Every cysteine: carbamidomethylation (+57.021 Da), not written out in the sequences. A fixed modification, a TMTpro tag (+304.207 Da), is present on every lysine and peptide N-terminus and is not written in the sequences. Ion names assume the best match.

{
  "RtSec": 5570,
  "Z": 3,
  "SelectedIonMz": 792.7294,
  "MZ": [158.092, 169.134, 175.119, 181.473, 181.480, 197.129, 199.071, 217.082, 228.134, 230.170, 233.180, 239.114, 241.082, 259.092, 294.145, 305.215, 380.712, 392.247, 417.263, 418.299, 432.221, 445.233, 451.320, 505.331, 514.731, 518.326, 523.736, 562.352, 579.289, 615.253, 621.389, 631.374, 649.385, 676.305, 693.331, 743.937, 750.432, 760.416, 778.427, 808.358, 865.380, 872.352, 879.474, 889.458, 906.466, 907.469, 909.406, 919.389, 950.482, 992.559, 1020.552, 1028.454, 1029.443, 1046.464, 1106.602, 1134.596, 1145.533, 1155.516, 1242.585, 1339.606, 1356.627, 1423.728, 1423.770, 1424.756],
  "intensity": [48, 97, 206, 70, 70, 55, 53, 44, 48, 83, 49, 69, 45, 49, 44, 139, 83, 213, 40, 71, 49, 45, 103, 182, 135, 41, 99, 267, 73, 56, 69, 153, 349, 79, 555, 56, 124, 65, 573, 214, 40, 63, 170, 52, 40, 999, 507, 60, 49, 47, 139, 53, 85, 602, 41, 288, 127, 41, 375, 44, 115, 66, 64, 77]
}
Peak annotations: y1 +R 175.119 | y3 +QE 432.221 | y4 +F 579.289 | y5 +N 693.331 | y6 +D 808.358 | y7 +T 909.406 | y8 +H 1046.464 | y8++ 523.736 | y9 +V 1145.533 | y10 +P 1242.585 | y11 +N 1356.627 | b1 +S 392.247 | b2 +L 505.331 | b3 +G 562.352 | b4 +S 649.385 | b5 +E 778.427 | b6 +E 907.469 | b7 +I 1020.552 | b8 +N 1134.596 | y1-NH3 158.092 | y5-NH3 676.305 | y8-H2O 1028.454 | y8-NH3 1029.443 | y8-H2O++ 514.731 | y11-NH3 1339.606 | b4-H2O 631.374 | b5-H2O 760.416 | b6-H2O 889.458 | a4 621.389 | a5 750.432 | a6 879.474 | a7 992.559 | a8 1106.602 | PV-CO internal 169.134 | PV internal 197.129 | SE-H2O internal 199.071 | SE internal 217.082 | IN internal 228.134 | HT internal 239.114 | EE-H2O internal 241.082 | EE internal 259.092 | tag ion 305.215
Sequence: SLGSEEINPVHTDNFQER
Assignment confidence: secure
Modifications: only the fixed ones
Calculated monoisotopic mass: 2375.1678 Da
Mass error: -0.6 ppm
Share of listed intensity explained: 85%
Bonds covered: 16 of 17
Source protein: Fractalkine (Cx3cl1, O35188)
Protein's organism: Mus musculus
Neutral mass: 2375.166 Da

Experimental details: Species listed for the study: Homo sapiens and Mus musculus. Sample conditions: run type: fraction series; material: hippocampus; tmt channels: wild type and Crbn knockout mice (4 each); fraction: 14. Enzyme used for proteolysis: trypsin. The peptide ions were fragmented by HCD; the mass spectrometer was Orbitrap Eclipse.